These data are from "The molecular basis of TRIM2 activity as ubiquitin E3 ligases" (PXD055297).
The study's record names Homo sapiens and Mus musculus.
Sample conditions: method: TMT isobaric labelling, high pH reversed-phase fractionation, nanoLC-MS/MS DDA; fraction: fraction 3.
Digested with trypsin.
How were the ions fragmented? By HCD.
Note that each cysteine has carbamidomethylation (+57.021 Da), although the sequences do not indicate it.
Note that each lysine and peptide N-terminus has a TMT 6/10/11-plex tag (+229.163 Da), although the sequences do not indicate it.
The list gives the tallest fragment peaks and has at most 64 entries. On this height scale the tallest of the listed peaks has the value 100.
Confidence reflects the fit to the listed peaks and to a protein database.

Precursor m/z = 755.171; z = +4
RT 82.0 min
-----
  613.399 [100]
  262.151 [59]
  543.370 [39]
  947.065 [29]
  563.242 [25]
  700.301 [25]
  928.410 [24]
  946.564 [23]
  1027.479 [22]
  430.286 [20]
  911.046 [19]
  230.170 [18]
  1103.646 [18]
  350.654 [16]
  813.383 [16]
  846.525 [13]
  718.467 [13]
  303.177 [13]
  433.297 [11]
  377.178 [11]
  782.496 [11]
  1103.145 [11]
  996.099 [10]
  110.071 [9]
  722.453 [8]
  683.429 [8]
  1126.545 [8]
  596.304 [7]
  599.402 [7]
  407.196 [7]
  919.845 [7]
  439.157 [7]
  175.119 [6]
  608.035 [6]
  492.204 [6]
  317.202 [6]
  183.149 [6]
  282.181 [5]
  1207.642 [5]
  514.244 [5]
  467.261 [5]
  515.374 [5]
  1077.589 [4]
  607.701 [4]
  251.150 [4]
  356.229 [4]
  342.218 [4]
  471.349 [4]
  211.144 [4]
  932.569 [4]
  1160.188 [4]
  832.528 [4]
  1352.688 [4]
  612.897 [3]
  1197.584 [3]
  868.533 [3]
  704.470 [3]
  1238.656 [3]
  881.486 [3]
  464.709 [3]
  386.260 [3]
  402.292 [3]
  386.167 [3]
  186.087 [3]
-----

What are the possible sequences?
1. SLIPDIKPLAGQEAVVDLHADDSR (secure, 99%)

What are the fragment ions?
110.071 imm. H, 175.119 y1, 183.149 int(IP-CO), 186.087 int(GQ), 211.144 int(IP), 230.170 intact tag, 251.150 int(LH), 262.151 y2, 282.181 int(PLA), 317.202 b1, 350.654 y6^2, 377.178 y3, 386.167 int(AGQE), 402.292 a2, 407.196 y7^2, 430.286 b2, 439.157 int(HADD), 464.709 y8^2, 467.261 int(PLAGQ), 471.349 int(IK), 492.204 y4, 514.244 y9^2, 515.374 a3, 543.370 b3, 563.242 y5, 596.304 int(PLAGQE), 613.399 b7^2, 683.429 int(PDIK), 700.301 y6, 718.467 b9^2, 782.496 b11^2, 813.383 y7, 846.525 b12^2, 868.533 b6, 911.046 b13^2, 928.410 y8, 946.564 b14^2, 947.065 b14^2 13C, 996.099 b15^2, 1027.479 y9, 1103.145 b17^2, 1103.646 b17^2 13C, 1126.545 y10, 1197.584 y11